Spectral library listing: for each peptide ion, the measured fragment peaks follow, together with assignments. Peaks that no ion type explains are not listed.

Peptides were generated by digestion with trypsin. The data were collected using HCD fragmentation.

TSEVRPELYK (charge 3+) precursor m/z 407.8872
	(86.096, 9) (immonium L/I)
	(101.107, 1) (immonium K)
	(102.055, 1) (immonium E)
	(129.102, 27) (y1-H2O+)
	(130.086, 27) (y1-NH3+)
	(136.075, 16) (immonium Y)
	(147.112, 100) (y1+)
	(161.092, 8) (a2+)
	(189.086, 4) (b2+)
	(310.176, 6) (y2+)
	(452.765, 5) (y7++)
	(482.269, 2) (int. EVRP)
	(517.286, 5) (y8++)
	(560.803, 8) (y9++)
	(631.344, 2) (y5-H2O+)
	(649.360, 2) (y5+)
Certainty: 0.99

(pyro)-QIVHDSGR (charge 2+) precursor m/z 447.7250
	(86.096, 7) (immonium L/I)
	(110.071, 27) (immonium H)
	(112.086, 2) (immonium R-NH3)
	(158.091, 4) (y1-NH3+)
	(175.118, 11) (y1+)
	(197.128, 12) (a2+)
	(232.141, 4) (y2+)
	(277.125, 3) (y5-H2O++)
	(286.133, 100) (y5++)
	(296.200, 2) (a3+)
	(319.172, 33) (y3+)
	(335.667, 24) (y6++)
	(416.187, 3) (y4-H2O+)
	(433.254, 10) (a4+)
	(434.200, 66) (y4+)
	(461.252, 6) (b4+)
	(571.259, 45) (y5+)
	(576.279, 8) (b5+)
	(670.327, 8) (y6+)
	(720.331, 2) (b7+)
Certainty: 0.99

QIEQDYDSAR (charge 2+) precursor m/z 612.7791
	(86.096, 6) (immonium L/I)
	(102.055, 11) (immonium E)
	(136.075, 13) (immonium Y)
	(175.118, 15) (y1+)
	(214.154, 46) (a2+)
	(224.140, 14) (b2-H2O+)
	(225.123, 17) (b2-NH3+)
	(333.187, 21) (y3+)
	(448.214, 28) (y4+)
	(596.263, 9) (b5-H2O+)
	(603.774, 100) (precursor-H2O++)
	(726.306, 40) (y6+)
	(837.338, 19) (y7-NH3+)
	(854.364, 27) (y7+)
	(983.404, 83) (y8+)
Certainty: 0.99